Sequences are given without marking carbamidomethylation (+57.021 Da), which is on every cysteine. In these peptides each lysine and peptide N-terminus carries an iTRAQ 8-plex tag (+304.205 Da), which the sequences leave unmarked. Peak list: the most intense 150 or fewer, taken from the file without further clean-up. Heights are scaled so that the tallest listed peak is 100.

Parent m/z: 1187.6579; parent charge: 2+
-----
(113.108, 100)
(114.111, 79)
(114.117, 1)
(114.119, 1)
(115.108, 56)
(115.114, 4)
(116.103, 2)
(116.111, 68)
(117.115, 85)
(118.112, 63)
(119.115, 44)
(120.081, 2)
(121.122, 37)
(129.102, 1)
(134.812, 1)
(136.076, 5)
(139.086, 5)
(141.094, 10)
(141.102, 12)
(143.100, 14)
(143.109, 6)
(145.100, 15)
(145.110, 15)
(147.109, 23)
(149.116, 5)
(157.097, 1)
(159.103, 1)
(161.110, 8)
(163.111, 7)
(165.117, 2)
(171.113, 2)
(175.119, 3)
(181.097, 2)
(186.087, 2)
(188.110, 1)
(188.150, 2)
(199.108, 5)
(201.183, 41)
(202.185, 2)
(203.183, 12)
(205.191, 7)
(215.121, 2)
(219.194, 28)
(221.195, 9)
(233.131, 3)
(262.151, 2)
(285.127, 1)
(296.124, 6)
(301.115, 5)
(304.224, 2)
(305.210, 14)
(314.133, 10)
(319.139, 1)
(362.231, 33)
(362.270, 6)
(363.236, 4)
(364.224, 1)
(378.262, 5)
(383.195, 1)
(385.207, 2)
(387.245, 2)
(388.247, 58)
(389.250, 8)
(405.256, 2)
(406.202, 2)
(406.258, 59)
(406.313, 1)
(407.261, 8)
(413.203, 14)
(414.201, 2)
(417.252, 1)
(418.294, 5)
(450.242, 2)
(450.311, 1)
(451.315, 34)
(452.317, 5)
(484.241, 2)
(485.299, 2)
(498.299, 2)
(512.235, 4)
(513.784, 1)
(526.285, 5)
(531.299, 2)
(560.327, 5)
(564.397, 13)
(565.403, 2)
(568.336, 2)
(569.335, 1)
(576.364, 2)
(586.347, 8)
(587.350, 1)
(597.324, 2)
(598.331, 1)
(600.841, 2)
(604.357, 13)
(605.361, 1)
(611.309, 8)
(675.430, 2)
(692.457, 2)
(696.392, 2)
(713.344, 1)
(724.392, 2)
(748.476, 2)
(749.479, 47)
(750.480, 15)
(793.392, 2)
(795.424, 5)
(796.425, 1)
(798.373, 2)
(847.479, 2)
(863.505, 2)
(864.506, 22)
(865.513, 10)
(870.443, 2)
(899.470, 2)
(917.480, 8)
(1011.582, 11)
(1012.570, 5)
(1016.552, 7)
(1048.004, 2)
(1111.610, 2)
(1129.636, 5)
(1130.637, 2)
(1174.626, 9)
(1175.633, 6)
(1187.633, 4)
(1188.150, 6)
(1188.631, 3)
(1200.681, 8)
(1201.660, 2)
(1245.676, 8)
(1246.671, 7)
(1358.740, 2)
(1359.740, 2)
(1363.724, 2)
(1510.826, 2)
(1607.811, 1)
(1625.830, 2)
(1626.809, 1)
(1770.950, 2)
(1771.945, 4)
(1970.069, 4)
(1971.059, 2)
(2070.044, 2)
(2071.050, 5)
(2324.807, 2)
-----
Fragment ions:
* 113.108 = reporter ion
* 114.111 = reporter ion
* 114.117 = reporter ion
* 114.119 = reporter ion
* 115.108 = reporter ion
* 115.114 = reporter ion
* 116.103 = reporter ion
* 116.111 = reporter ion
* 117.115 = reporter ion
* 118.112 = reporter ion
* 119.115 = reporter ion
* 121.122 = reporter ion
* 136.076 = Imm-Y
* 296.124 = PSE-H2O internal
* 301.115 = N[Deamidated]GQ internal
* 305.210 = intact tag
* 314.133 = PSE internal
* 378.262 = a1+
* 406.258 = b1+
* 407.261 = b1+ 13C
* 413.203 = PSEV internal
* 451.315 = y1+
* 452.317 = y1+ 13C
* 485.299 = b2-H2O+
* 512.235 = PTPSE internal
* 526.285 = PSEVL internal
* 564.397 = y2+
* 565.403 = y2+ 13C
* 576.364 = a3+
* 586.347 = b3-H2O+
* 587.350 = b3-H2O+ 13C
* 597.324 = PSEVLA internal
* 598.331 = PSEVLA internal 13C
* 604.357 = b3+
* 605.361 = b3+ 13C
* 675.430 = y3-NH3+
* 692.457 = y3+
* 749.479 = y4+
* 750.480 = y4+ 13C
* 847.479 = y5-NH3+
* 864.506 = y5+
* 865.513 = y5+ 13C
* 899.470 = b6-H2O+
* 917.480 = b6+
* 1011.582 = y6+
* 1016.552 = b7+
* 1111.610 = b8-H2O+
* 1129.636 = b8+
* 1130.637 = b8+ 13C
* 1174.626 = y7+
* 1175.633 = y7+ 13C
* 1200.681 = b9+
* 1245.676 = y8+
* 1246.671 = y8+ 13C
* 1358.740 = y9+
* 1359.740 = y9+ 13C
* 1363.724 = b10+
* 1607.811 = b12-H2O+
* 1625.830 = b12+
* 1770.950 = y13+
Leading candidate: TPTPSEVLAYFN[Deamidated]GQLK
Estimated confidence: 0.99
Could also be: none found
PTMs: deamidation on N12 | Chemical formula: C95[13C]14H172N24[15N]2O32 | Mass error: -1.2 ppm | Backbone bonds with an ion: 12 of 15 | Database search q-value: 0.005

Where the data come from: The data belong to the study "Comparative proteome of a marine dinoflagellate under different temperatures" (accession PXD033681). The specimen is from Prorocentrum donghaiense. Experimental condition: material: cells; medium: K medium in filtered seawater (30 psu); itraq mix: 19, 22, 25 and 28 °C, two biological replicates each. Protease for the digest: trypsin. MS/MS on Q Exactive, fragmentation by HCD.